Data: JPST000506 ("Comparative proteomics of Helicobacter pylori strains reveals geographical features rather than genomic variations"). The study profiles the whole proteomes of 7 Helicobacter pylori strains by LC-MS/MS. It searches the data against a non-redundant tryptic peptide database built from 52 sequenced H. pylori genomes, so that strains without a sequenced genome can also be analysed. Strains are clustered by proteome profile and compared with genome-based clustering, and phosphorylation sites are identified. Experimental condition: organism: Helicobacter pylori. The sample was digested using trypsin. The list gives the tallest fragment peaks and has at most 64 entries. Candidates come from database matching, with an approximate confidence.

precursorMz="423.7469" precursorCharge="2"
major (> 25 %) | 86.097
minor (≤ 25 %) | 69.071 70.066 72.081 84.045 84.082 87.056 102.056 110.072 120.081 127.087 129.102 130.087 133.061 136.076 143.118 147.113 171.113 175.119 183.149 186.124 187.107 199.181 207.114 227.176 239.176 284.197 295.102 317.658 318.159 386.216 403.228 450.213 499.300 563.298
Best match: IGILGAM(+15.99)R (almost certain)
Modifications: oxidation on M7
Precursor mass error: -0.1 ppm
Backbone bonds with an ion: 4 of 7
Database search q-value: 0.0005
From protein: Aminodeoxyfutalosine nucleosidase (mtnN, O24915)
Species: Helicobacter pylori
Precursor neutral mass: 845.479 Da
What each peak is:
- imm. L/I, 86.097
- a2, 143.118
- b2, 171.113
- y1, 175.119
- internal IL-CO, 199.181
- internal IL, 227.176
- b3, 284.197
- y4-CH4SO, 386.216
- y4, 450.213
- y5-CH4SO, 499.300
- y5, 563.298